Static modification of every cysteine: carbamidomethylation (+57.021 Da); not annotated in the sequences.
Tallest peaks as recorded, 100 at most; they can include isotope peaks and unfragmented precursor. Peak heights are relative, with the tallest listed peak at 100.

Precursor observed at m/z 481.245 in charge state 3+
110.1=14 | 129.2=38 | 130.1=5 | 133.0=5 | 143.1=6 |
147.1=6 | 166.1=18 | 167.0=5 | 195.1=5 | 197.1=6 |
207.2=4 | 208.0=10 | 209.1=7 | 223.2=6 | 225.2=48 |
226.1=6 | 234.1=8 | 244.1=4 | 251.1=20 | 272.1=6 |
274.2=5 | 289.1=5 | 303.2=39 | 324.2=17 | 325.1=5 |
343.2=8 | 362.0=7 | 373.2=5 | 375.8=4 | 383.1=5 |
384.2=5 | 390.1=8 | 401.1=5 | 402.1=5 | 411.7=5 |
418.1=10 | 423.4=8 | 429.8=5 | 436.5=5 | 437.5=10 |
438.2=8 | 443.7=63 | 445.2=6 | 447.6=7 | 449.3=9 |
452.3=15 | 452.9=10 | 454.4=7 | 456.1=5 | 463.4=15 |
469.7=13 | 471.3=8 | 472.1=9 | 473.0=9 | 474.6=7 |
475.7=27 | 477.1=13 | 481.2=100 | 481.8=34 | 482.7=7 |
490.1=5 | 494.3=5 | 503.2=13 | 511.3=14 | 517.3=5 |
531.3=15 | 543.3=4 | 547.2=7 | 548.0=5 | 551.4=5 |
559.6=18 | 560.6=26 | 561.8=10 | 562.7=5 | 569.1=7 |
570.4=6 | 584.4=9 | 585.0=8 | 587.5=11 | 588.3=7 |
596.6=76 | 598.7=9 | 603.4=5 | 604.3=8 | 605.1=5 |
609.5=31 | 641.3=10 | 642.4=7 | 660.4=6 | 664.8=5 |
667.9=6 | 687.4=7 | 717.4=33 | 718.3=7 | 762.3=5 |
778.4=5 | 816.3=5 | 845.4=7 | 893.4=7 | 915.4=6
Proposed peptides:
* SHVLCKGELDQR (99%)
Mods: only the fixed ones
Formula: C59H100N20O20S
Calculated monoisotopic mass: 1440.7143 Da
Backbone bonds with an ion: 9 of 11
Source protein: Midasin (Mdn1, A2ANY6)
Order not shown by the fragments: S1-H2, Q11-R12
Peaks accounted for: imm H 110.1; a2 197.1; b2-H2O 207.2; b2 225.2; y2 303.2; b3 324.2; y3 418.1; y7 2+ or b11 3+ 423.4; y8 2+ 503.2; y4 531.3; b10 2+ 570.4; y10 2+ 609.5; y5 660.4; y6 717.4; y6 isotope 718.3; y7 845.4; b8-H2O 893.4

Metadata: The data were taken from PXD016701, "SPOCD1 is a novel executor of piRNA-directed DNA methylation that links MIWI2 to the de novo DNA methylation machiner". Sampled organism(s): Mus musculus. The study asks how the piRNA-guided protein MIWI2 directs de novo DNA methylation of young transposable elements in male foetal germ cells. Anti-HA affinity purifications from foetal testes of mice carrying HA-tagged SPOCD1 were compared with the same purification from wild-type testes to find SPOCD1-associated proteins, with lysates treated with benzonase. Conditions of this sample: material: foetal testis; time: embryonic day 16.5; genotype: wild type; treatment: benzonase; extract: anti-HA immunoprecipitation. Digestion enzyme: trypsin. Recorded with HCD fragmentation (instrument: Orbitrap Fusion Lumos). Expect fragment mass errors of up to 0.5 m/z.